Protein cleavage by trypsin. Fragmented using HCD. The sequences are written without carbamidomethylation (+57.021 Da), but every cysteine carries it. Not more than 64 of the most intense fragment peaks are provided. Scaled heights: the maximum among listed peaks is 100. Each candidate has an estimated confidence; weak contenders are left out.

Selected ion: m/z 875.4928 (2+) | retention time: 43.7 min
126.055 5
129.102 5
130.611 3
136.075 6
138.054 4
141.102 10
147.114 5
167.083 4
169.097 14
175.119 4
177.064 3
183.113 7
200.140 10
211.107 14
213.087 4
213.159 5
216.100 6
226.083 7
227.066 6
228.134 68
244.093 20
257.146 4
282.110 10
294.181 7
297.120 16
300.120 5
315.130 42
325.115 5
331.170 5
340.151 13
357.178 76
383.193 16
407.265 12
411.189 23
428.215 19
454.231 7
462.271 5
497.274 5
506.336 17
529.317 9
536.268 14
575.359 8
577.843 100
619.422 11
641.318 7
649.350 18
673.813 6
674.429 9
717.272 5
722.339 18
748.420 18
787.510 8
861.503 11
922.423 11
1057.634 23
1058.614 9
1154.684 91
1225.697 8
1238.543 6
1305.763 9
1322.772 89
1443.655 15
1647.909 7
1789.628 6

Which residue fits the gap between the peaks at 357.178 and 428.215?
Measured gap 71.037 versus residue mass 71.037: a match to alanine (A).

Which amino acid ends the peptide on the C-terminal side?
Lysine, symbol K.

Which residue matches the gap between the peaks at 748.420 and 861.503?
Here the gap is 113.083, a match for leucine or isoleucine (L/I) with its residue mass of 113.084.

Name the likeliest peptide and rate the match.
{"INEAPAPPVIVINSSTK": "99%"}

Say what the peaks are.
577.843 [y11^2], 1154.684 [y11], 1322.772 [y13], 357.178 [b3], 228.134 [b2], 315.130 [internal-NEA], 1057.634 [y10], 411.189 [b4-NH3], 244.093 [internal-NE], 428.215 [b4], 649.350 [y6], 748.420 [y7], 506.336 [internal-PPVIV], 297.120 [internal-NEA-H2O], 211.107 [b2-NH3], 169.097 [internal-AP], 536.268 [y5], 340.151 [b3-NH3], 407.265 [internal-PPVI], 861.503 [y8], 619.422 [internal-PPVIVI], 200.140 [a2], 141.102 [internal-AP-CO], 529.317 [y10^2], 575.359 [internal-PAPPVI], 294.181 [internal-PPV], 226.083 [internal-NE-H2O], 216.100 [internal-NE-CO], 462.271 [internal-PAPPV], 147.114 [y1], 213.159 [internal-VI], 129.102 [y1-H2O]

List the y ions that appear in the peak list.
y1, y5, y6, y7, y8, y10, y11 and y13.

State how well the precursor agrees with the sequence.
A theoretical m/z of 875.4909 puts the error at +2.2 ppm.